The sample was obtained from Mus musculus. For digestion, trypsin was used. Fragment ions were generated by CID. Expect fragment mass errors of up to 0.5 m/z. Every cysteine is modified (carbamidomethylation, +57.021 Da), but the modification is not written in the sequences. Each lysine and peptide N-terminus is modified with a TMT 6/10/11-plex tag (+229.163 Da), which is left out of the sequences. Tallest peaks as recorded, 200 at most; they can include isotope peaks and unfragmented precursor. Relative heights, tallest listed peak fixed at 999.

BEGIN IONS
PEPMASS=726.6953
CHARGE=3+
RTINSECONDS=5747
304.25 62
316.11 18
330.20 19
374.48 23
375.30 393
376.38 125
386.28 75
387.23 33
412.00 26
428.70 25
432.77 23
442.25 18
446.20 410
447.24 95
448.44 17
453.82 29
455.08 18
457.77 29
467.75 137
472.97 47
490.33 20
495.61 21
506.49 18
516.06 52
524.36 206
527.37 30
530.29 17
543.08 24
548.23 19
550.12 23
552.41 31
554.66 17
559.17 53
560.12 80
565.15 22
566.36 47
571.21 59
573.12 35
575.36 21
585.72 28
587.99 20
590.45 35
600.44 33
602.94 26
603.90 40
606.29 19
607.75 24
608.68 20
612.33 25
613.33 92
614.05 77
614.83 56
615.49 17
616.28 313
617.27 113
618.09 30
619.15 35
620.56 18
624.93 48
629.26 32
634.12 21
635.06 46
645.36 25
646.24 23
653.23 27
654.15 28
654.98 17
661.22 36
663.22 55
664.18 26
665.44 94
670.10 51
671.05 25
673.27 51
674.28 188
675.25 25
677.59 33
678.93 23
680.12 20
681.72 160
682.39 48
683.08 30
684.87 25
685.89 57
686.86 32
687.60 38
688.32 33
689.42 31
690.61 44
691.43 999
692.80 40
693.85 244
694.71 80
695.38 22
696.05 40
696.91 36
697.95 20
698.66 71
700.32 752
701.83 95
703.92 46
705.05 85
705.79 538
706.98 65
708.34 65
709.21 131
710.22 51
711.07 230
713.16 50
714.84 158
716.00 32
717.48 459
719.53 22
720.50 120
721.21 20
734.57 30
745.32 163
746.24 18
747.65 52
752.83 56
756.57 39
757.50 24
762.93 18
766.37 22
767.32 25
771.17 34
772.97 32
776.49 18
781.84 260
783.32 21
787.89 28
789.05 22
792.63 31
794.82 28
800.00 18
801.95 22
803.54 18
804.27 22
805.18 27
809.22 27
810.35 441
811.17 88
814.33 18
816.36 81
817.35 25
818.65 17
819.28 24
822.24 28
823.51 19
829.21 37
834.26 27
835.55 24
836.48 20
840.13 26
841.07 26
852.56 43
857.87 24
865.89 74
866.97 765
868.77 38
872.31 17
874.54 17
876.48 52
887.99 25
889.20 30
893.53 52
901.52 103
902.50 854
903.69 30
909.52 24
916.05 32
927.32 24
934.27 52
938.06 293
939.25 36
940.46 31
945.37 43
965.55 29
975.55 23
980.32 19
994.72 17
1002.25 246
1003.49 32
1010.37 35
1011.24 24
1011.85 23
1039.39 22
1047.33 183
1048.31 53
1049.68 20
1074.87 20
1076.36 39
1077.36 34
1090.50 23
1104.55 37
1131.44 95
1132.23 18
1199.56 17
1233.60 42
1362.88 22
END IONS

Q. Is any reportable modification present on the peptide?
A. No, none to report.

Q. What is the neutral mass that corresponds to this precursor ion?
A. By the relation M = (m/z − 1.00728) × 3, M is 2177.064 Da.

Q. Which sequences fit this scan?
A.
1) MAGANPYLGEEAEGLAAER (confident, 99%)

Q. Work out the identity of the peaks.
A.
375.30  y3
446.20  y4
616.28  y6
745.32  y7
816.36  y8
945.37  y9
1131.44  y11
560.12  b4
674.28  b5
467.75  b7(2+)
524.36  b8(2+)
1104.55  b9
1233.60  b10
681.72  b11(2+)
717.48  b12(2+)
781.84  b13(2+)
866.97  b15(2+)
902.50  b16(2+)
938.06  b17(2+)
1002.25  b18(2+)
810.35  b14(2+) or y15(2+)
376.38  y3 M+1
447.24  y4 M+1
675.25  b5 M+1
746.24  y7 M+1
817.35  y8 M+1

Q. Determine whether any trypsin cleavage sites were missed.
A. The peptide contains none.

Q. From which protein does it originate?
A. T-box brain protein 1 (Tbr1, Q64336), residues 575 to 593.

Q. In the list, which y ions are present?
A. y3, y4, y6, y7, y8, y9 and y11.

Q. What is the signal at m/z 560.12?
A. m/z 560.12 is assigned as b4, that is, the first 4 residues (MAGA), charge 1+.